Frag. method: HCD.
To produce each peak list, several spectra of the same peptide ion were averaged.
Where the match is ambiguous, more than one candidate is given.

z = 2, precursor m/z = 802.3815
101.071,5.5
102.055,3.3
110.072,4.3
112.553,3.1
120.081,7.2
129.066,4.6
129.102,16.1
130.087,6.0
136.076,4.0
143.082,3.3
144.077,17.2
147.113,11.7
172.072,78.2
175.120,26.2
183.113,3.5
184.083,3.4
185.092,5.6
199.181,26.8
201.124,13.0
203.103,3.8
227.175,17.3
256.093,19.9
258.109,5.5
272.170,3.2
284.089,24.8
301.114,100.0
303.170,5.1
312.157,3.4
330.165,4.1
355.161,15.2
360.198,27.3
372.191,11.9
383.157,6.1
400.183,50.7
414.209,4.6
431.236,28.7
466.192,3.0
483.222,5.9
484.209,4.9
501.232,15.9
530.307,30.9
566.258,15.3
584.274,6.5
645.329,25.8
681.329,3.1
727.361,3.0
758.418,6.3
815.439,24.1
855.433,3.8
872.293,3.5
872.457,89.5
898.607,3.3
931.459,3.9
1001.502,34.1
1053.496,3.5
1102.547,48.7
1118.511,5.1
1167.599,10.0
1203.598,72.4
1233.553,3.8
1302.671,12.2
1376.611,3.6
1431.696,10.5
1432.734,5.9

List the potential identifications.
QE(+43.99)VTTEGGLDVAGQR
Assignment confidence: 99%

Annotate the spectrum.
101.07 (a1) | 102.06 (imm(E)) | 129.07 (int(AG)) | 175.12 (y1) | 183.11 (int(VT-H2O)) | 185.09 (int(TT-H2O)) | 201.12 (int(VT)) | 203.10 (int(TT)) | 284.09 (b2-H2O) | 360.20 (y3) | 383.16 (b3-H2O) | 414.21 (y4-NH3) | 431.24 (y4) | 484.21 (b4-H2O) | 530.31 (y5) | 645.33 (y6) | 758.42 (y7) | 815.44 (y8) | 855.43 (y9-NH3) | 872.46 (y9) | 1001.50 (y10) | 1102.55 (y11) | 1203.60 (y12) | 1302.67 (y13)

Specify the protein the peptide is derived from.
Pyridoxine 5'-phosphate synthase (pdxJ, P0A794), residues 99 to 113.

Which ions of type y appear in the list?
y1, y3, y4, y5, y6, y7, y8, y9, y10, y11, y12 and y13.

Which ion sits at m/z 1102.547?
The signal at m/z 1102.547 corresponds to y11, namely the last 11 residues (TEGGLDVAGQR), charge 1+.